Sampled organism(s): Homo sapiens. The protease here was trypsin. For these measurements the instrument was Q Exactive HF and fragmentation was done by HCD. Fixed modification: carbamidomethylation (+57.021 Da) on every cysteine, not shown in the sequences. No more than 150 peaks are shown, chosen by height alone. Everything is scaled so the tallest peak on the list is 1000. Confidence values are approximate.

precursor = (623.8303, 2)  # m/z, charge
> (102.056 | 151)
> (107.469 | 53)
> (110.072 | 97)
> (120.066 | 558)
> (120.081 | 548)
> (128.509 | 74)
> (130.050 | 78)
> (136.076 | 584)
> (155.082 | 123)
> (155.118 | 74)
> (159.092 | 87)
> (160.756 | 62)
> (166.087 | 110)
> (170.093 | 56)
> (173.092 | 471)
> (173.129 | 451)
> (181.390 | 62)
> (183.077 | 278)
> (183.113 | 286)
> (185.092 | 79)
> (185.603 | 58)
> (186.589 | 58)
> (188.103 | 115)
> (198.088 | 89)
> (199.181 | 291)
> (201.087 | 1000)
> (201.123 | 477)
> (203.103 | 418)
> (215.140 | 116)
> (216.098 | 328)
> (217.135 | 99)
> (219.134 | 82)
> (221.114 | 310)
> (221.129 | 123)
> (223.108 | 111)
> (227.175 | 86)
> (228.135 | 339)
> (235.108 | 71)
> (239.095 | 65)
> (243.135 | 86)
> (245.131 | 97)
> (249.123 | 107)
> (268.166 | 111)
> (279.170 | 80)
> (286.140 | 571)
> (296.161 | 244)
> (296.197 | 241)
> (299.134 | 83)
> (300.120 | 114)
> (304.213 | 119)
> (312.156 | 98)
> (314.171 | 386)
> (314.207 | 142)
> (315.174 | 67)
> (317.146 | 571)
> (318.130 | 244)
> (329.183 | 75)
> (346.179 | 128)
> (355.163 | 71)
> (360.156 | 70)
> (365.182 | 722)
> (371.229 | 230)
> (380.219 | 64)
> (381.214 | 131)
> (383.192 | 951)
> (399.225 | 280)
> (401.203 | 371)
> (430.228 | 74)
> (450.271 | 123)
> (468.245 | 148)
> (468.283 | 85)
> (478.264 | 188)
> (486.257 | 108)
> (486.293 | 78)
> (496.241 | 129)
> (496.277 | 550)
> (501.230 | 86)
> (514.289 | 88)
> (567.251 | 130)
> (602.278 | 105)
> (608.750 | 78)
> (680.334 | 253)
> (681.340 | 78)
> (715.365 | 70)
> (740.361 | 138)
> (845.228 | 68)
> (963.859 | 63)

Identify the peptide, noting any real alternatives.
1. EALSIIGDINTT 99%

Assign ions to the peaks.
201.087 = b(2), 383.192 = b(4)-H2O, 286.140 = internal IGD, 317.146 = y(3)-H2O, 120.066 = y(1), 496.277 = b(5)-H2O, 173.092 = a(2), 203.103 = y(2)-H2O, 314.171 = b(3), 401.203 = b(4), 221.114 = y(2), 399.225 = internal IIGD, 183.077 = b(2)-H2O, 318.130 = y(3)-NH3, 296.161 = b(3)-H2O, 296.197 = internal LSI-H2O, 371.229 = internal SIIG, 102.056 = a(1), 314.207 = internal LSI, 602.278 = y(6)-H2O, 514.289 = b(5), 486.293 = a(5), 329.183 = internal INT, 430.228 = y(4)-H2O, 715.365 = y(7)-H2O, 315.174 = b(3) 13C